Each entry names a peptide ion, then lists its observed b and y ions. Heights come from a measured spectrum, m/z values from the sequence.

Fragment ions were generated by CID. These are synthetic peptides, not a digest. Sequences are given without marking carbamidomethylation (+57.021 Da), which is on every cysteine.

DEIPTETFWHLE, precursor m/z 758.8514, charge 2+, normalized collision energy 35
245.077, 14 <b2> | 261.145, 1 <y2> | 358.161, 16 <b3> | 398.203, 5 <y3> | 455.214, 1 <b4> | 481.224, 1 <y7++> | 531.748, 1 <y8++> | 556.261, 1 <b5> | 580.275, 90 <y9++> | 584.283, 7 <y4> |
628.783, 1 <b10++> | 636.817, 26 <y10++> | 685.304, 9 <b6> | 685.325, 9 <b11++> | 701.338, 1 <y11++> | 731.351, 11 <y5> | 786.352, 5 <b7> | 832.399, 12 <y6> | 933.420, 4 <b8> | 961.441, 4 <y7> |
1062.489, 2 <y8> | 1119.499, 4 <b9> | 1159.542, 100 <y9> | 1256.558, 2 <b10> | 1272.626, 2 <y10> | 1369.642, 1 <b11>

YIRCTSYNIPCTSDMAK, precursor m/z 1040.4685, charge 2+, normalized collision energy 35
349.190, 4 <y3> | 433.256, 1 <b3> | 455.194, 1 <y8++> | 464.217, 4 <y4> | 529.740, 1 <b8++> | 551.249, 2 <y5> | 586.282, 1 <b9++> | 593.286, 1 <b4> | 650.289, 1 <y11++> | 652.297, 7 <y6> |
694.334, 2 <b5> | 744.329, 3 <y13++> | 765.347, 1 <b12++> | 781.366, 6 <b6> | 808.863, 2 <b13++> | 812.328, 3 <y7> | 824.344, 1 <y14++> | 866.377, 1 <b14++> | 902.395, 3 <y15++> | 909.380, 98 <y8> |
931.897, 4 <b15++> | 944.429, 8 <b7> | 967.416, 2 <b16++> | 1022.465, 74 <y9> | 1058.472, 17 <b8> | 1136.507, 7 <y10> | 1171.556, 100 <b9> | 1268.609, 1 <b10> | 1299.571, 3 <y11> | 1386.603, 3 <y12> |
1428.640, 2 <b11> | 1487.651, 1 <y13> | 1529.688, 2 <b12> | 1616.720, 1 <b13> | 1647.681, 1 <y14> | 1731.746, 12 <b14> | 1862.787, 3 <b15> | 1933.824, 3 <b16>

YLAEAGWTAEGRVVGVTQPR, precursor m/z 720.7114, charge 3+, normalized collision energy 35
251.143, 1 <y4++> | 272.172, 3 <y2> | 277.155, 8 <b2> | 300.677, 1 <y5++> | 329.188, 1 <y6++> | 348.192, 5 <b3> | 378.722, 1 <y7++> | 400.230, 2 <y3> | 428.256, 1 <y8++> | 477.234, 5 <b4> |
501.278, 3 <y4> | 506.307, 1 <y9++> | 534.817, 10 <y10++> | 548.271, 7 <b5> | 599.339, 6 <y11++> | 600.346, 5 <y5> | 605.293, 4 <b6> | 634.857, 6 <y12++> | 653.315, 11 <b12++> | 657.368, 22 <y6> |
685.381, 18 <y13++> | 702.849, 18 <b13++> | 752.383, 11 <b14++> | 756.436, 9 <y7> | 778.421, 7 <y14++> | 791.372, 4 <b7> | 806.931, 48 <y15++> | 830.428, 4 <b16++> | 842.450, 28 <y16++> | 855.505, 3 <y8> |
880.952, 3 <b17++> | 892.420, 3 <b8> | 906.971, 24 <y17++> | 942.490, 100 <y18++> | 944.981, 3 <b18++> | 963.457, 2 <b9> | 993.508, 1 <b19++> | 999.032, 3 <y19++> | 1011.606, 1 <y9> | 1068.627, 1 <y10> |
1092.500, 2 <b10> | 1149.521, 1 <b11> | 1197.670, 1 <y11> | 1404.691, 1 <b13> | 1503.759, 1 <b14>

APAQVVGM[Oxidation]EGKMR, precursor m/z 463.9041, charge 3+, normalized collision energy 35
169.097, 10 <b2> | 175.119, 4 <y1> | 240.134, 4 <b3> | 246.142, 6 <y4++> | 306.159, 4 <y2> | 368.193, 7 <b4> | 384.181, 13 <y6++> | 412.691, 13 <y7++> | 467.261, 1 <b5> | 491.276, 7 <y4> |
511.760, 43 <y9++> | 542.776, 3 <b11++> | 566.330, 10 <b6> | 575.789, 35 <y10++> | 608.297, 4 <b12++> | 611.308, 100 <y11++> | 620.318, 4 <y5> | 623.351, 9 <b7> | 659.834, 12 <y12++> | 767.354, 1 <y6> |
770.387, 1 <b8> | 824.375, 3 <y7> | 899.429, 1 <b9> | 923.444, 1 <y8> | 1022.512, 1 <y9>

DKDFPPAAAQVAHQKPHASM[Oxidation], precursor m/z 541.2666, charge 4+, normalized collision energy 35
166.053, 11 <y1> | 180.082, 1 <b3++> | 229.448, 2 <y6+++> | 231.094, 1 <y4++> | 244.129, 2 <b2> | 253.085, 2 <y2> | 272.134, 1 <y7+++> | 302.142, 8 <b5++> | 317.820, 1 <y8+++> | 324.122, 2 <y3> |
341.499, 4 <y9+++> | 350.669, 18 <b6++> | 359.156, 3 <b3> | 374.522, 1 <y10+++> | 386.187, 18 <b7++> | 407.697, 3 <y7++> | 417.208, 2 <y11+++> | 421.706, 14 <b8++> | 450.226, 2 <b13+++> | 457.224, 13 <b9++> |
461.181, 3 <y4> | 488.246, 45 <y14+++> | 492.913, 7 <b14+++> | 506.225, 35 <b4> | 511.745, 9 <y9++> | 520.596, 99 <y15+++> | 552.947, 49 <y16+++> | 558.234, 6 <y5> | 561.280, 16 <y10++> | 570.788, 4 <b11++> |
601.970, 9 <y17+++> | 603.277, 49 <b5> | 606.306, 6 <b12++> | 613.648, 10 <b17+++> | 625.309, 31 <y11++> | 637.327, 13 <b18+++> | 640.312, 7 <y18+++> | 660.828, 57 <y12++> | 666.338, 40 <b19+++> | 674.836, 10 <b13++> |
683.011, 4 <y19+++> | 686.329, 4 <y6> | 696.346, 100 <y13++> | 700.330, 3 <b6> | 731.865, 64 <y14++> | 738.865, 6 <b14++> | 771.367, 15 <b7> | 780.391, 74 <y15++> | 814.388, 3 <y7> | 828.917, 3 <y16++> |
842.404, 6 <b8> | 851.439, 1 <b16++> | 902.452, 8 <y17++> | 913.441, 4 <b9> | 951.447, 1 <y8> | 955.487, 1 <b18++> | 1022.484, 1 <y9> | 1041.500, 1 <b10> | 1121.552, 1 <y10> | 1140.568, 1 <b11> |
1211.605, 1 <b12> | 1249.611, 1 <y11>

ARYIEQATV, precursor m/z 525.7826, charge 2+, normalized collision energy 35
219.134, 8 <y2> | 228.146, 1 <b2> | 252.650, 1 <b4++> | 290.171, 3 <y3> | 317.171, 1 <b5++> | 381.201, 1 <b6++> | 391.209, 1 <b3> | 416.719, 6 <b7++> | 418.230, 4 <y4> | 467.243, 100 <b8++> |
490.264, 1 <y8++> | 504.293, 7 <b4> | 547.272, 3 <y5> | 633.336, 6 <b5> | 660.356, 1 <y6> | 761.394, 7 <b6> | 823.420, 1 <y7> | 832.431, 18 <b7> | 933.479, 8 <b8> | 979.521, 1 <y8>

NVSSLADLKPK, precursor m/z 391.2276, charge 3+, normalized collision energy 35
147.113, 1 <y1> | 214.119, 10 <b2> | 243.176, 4 <y4++> | 244.166, 1 <y2> | 300.689, 2 <y5++> | 301.151, 2 <b3> | 336.208, 3 <y6++> | 372.261, 2 <y3> | 392.750, 1 <y7++> | 436.266, 5 <y8++> |
464.759, 1 <b9++> | 479.782, 100 <y9++> | 485.345, 1 <y4> | 501.267, 1 <b5> | 513.285, 2 <b10++> | 529.316, 4 <y10++> | 572.304, 1 <b6> | 600.372, 1 <y5> | 671.409, 1 <y6> | 687.331, 1 <b7> |
784.493, 1 <y7> | 928.510, 1 <b9>

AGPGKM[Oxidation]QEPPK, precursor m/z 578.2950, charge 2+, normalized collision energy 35
206.121, 1 <b5++> | 226.119, 7 <b3> | 244.166, 16 <y2> | 283.140, 10 <b4> | 341.218, 98 <y3> | 373.181, 2 <y6++> | 408.189, 2 <b8++> | 411.235, 5 <b5> | 437.229, 2 <y7++> | 456.716, 3 <b9++> |
465.739, 6 <y8++> | 470.261, 4 <y4> | 505.242, 11 <b10++> | 514.266, 100 <y9++> | 542.776, 30 <y10++> | 558.270, 11 <b6> | 598.320, 4 <y5> | 686.329, 5 <b7> | 745.355, 17 <y6> | 815.372, 73 <b8> |
873.450, 2 <y7> | 912.424, 5 <b9> | 930.471, 7 <y8> | 1009.477, 1 <b10> | 1027.524, 5 <y9>

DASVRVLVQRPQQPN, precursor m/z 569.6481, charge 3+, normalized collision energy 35
187.071, 1 <b2> | 230.114, 19 <y2> | 274.103, 1 <b3> | 358.172, 3 <y3> | 370.196, 1 <y6++> | 371.216, 2 <b7++> | 373.172, 1 <b4> | 420.751, 4 <b8++> | 434.225, 2 <y7++> | 483.759, 3 <y8++> |
484.780, 3 <b9++> | 486.231, 1 <y4> | 529.273, 1 <b5> | 540.301, 2 <y9++> | 562.830, 4 <b10++> | 583.283, 5 <y5> | 611.357, 1 <b11++> | 628.341, 1 <b6> | 667.886, 2 <y11++> | 675.386, 17 <b12++> |
717.420, 3 <y12++> | 739.385, 100 <y6> | 739.415, 100 <b13++> | 741.425, 5 <b7> | 760.936, 12 <y13++> | 787.942, 4 <b14++> | 796.455, 1 <y14++> | 840.494, 1 <b8> | 867.443, 2 <y7> | 966.512, 1 <y8> |
968.552, 1 <b9> | 1079.596, 1 <y9>